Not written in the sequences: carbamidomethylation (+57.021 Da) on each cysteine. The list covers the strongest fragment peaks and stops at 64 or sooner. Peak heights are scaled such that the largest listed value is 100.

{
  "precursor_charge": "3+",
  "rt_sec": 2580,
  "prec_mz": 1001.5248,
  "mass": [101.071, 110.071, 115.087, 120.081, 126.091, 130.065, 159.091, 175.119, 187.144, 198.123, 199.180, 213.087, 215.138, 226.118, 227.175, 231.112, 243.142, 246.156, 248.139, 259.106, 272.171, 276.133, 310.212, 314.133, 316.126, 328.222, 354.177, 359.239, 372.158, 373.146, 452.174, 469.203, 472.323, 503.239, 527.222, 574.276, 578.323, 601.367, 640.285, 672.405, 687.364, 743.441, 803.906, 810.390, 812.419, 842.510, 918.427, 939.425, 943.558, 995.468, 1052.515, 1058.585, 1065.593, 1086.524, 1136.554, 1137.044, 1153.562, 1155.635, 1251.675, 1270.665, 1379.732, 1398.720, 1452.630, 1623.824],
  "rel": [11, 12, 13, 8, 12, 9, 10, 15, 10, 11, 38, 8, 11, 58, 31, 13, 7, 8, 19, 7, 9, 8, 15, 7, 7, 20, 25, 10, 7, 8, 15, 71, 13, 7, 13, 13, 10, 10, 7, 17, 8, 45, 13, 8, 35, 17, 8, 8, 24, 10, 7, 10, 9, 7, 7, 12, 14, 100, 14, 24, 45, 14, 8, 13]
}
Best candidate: LLTLEK(ac)TSHWQPQQDPDTVAAEILAR - firm
Modified residues: acetylation on K6
Formula: C133H212N36O43
Taxon: Streptomyces coelicolor
Neutral mass: 3001.553 Da
Peak assignments:
m/z 101.071: immonium Q
m/z 110.071: immonium H
m/z 126.091: immonium K(ac)-NH3
m/z 159.091: immonium W
m/z 175.119: y1+
m/z 187.144: internal LT-CO
m/z 198.123: internal QP-CO
m/z 199.180: a2+
m/z 213.087: internal DP
m/z 215.138: internal LT
m/z 226.118: internal QP
m/z 227.175: b2+
m/z 246.156: y2+
m/z 310.212: b3-H2O+
m/z 314.133: internal PDT
m/z 328.222: b3+
m/z 354.177: internal QPQ
m/z 359.239: y3+
m/z 469.203: internal PQQD
m/z 472.323: y4+
m/z 578.323: y11++
m/z 601.367: y5+
m/z 672.405: y6+
m/z 743.441: y7+
m/z 803.906: y15-NH3++
m/z 812.419: y15++
m/z 842.510: y8+
m/z 943.558: y9+
m/z 1058.585: y10+
m/z 1065.593: b9+
m/z 1155.635: y11+
m/z 1251.675: b10+
m/z 1270.665: y12+
m/z 1379.732: b11+
m/z 1398.720: y13+
m/z 1623.824: y15+

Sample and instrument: Sample organism: Streptomyces coelicolor. Sample details: strain: M145; material: mycelium cells; medium: TSB with 50 mM glucose; time: log phase, 2 days. The peptides come from proteins digested with trypsin. Peptides were fragmented with HCD and the spectra were recorded on Q Exactive HF-X.